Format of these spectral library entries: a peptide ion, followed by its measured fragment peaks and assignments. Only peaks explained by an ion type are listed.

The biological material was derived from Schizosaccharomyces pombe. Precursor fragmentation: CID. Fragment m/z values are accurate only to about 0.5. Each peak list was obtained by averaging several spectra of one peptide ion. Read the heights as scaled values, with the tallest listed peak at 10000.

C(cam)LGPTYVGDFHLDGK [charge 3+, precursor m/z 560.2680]
* pico 204.1 intens. 1086 = y2+
* pico 246.1 intens. 2588 = a2+
* pico 274.1 intens. 1676 = b2+
* pico 331.1 intens. 1071 = b3+
* pico 358.8 intens. 943 = y6++
* pico 432.2 intens. 634 = y4+
* pico 444.7 intens. 1355 = y8++
* pico 450.4 intens. 653 = y12+++
* pico 494.4 intens. 1475 = y9++
* pico 529.2 intens. 952 = b5+
* pico 624.5 intens. 820 = b11++
* pico 674.2 intens. 1292 = b6-H2O+
* pico 674.9 intens. 3169 = y12++
* pico 703.3 intens. 10000 = y13++
* pico 716.3 intens. 925 = y6+
* pico 729.4 intens. 3049 = b13-H2O++
* pico 738.4 intens. 3037 = b13++
* pico 760.1 intens. 945 = y14++
* pico 888.4 intens. 2349 = y8+
* pico 889.4 intens. 910 = y8+ M+1
* pico 987.4 intens. 801 = y9+
Certainty: near certain, 99%

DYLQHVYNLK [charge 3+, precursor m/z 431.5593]
* pico 251.1 intens. 2231 = a2+
* pico 279.1 intens. 957 = b2+
* pico 387.3 intens. 786 = y6++
* pico 451.4 intens. 2231 = y7++ or b7-H2O++
* pico 508.0 intens. 10000 = y8++
* pico 537.3 intens. 271 = y4+
* pico 589.3 intens. 238 = y9++
Certainty: near certain, 99%

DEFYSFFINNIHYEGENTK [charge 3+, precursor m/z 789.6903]
* pico 602.9 intens. 1032 = y10++
* pico 624.2 intens. 595 = b5-H2O+
* pico 642.3 intens. 581 = b5+
* pico 660.1 intens. 3071 = y11++
* pico 716.5 intens. 2131 = y12++
* pico 840.3 intens. 586 = y7+
* pico 863.6 intens. 3027 = y14++
* pico 907.0 intens. 10000 = y15++
* pico 939.0 intens. 545 = b15++
* pico 977.4 intens. 914 = y8+
* pico 988.7 intens. 8911 = y16++
* pico 1062.2 intens. 4663 = y17++
* pico 1111.2 intens. 817 = b18++
Certainty: near certain, 99%

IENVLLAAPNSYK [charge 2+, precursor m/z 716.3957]
* pico 456.3 intens. 1060 = b4+
* pico 552.3 intens. 1045 = b5-NH3+
* pico 569.4 intens. 1522 = b5+
* pico 608.3 intens. 5913 = y5+
* pico 654.5 intens. 498 = a6+
* pico 662.3 intens. 574 = y6-NH3+
* pico 679.3 intens. 10000 = y6+
* pico 682.4 intens. 2778 = b6+
* pico 683.4 intens. 742 = b6+ M+1
* pico 736.4 intens. 3425 = b7-NH3+
* pico 750.4 intens. 7188 = y7+
* pico 751.4 intens. 1015 = y7+ M+1
* pico 753.5 intens. 3503 = b7+
* pico 754.5 intens. 777 = b7+ M+1
* pico 807.5 intens. 1685 = b8-NH3+
* pico 824.4 intens. 3408 = b8+
* pico 863.5 intens. 4529 = y8+
* pico 976.6 intens. 3235 = y9+
* pico 1189.6 intens. 607 = y11+
Certainty: near certain, 99%

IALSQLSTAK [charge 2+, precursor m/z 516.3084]
* pico 157.1 intens. 451 = a2+
* pico 185.2 intens. 1501 = b2+
* pico 298.2 intens. 569 = b3+
* pico 319.3 intens. 1062 = y3+
* pico 385.3 intens. 346 = b4+
* pico 406.2 intens. 2722 = y4+
* pico 415.4 intens. 891 = y8-H2O++
* pico 424.3 intens. 2966 = y8++
* pico 485.3 intens. 266 = a5+
* pico 507.2 intens. 4941 = prec-H2O++
* pico 608.4 intens. 519 = b6-H2O+
* pico 626.4 intens. 1427 = b6+
* pico 647.4 intens. 1826 = y6+
* pico 648.4 intens. 255 = y6+ M+1
* pico 734.4 intens. 5815 = y7+
* pico 735.5 intens. 847 = y7+ M+1
* pico 829.4 intens. 380 = y8-H2O+
* pico 847.5 intens. 10000 = y8+
* pico 848.5 intens. 1600 = y8+ M+1
* pico 918.5 intens. 1309 = y9+
* pico 919.5 intens. 300 = y9+ M+1
Certainty: near certain, 99%

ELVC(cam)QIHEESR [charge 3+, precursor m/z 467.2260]
* pico 324.1 intens. 869 = b3-H2O+
* pico 329.2 intens. 1235 = y5++
* pico 353.6 intens. 516 = y8+++
* pico 385.8 intens. 1556 = y6++
* pico 386.6 intens. 3799 = y9+++
* pico 431.9 intens. 301 = b7-H2O++
* pico 441.0 intens. 1525 = b7++ or y7-H2O++
* pico 449.9 intens. 3601 = y7++
* pico 484.2 intens. 471 = b4-H2O+
* pico 529.8 intens. 10000 = y8++
* pico 579.3 intens. 1497 = y9++
* pico 725.3 intens. 435 = b6-H2O+
Certainty: near certain, 99%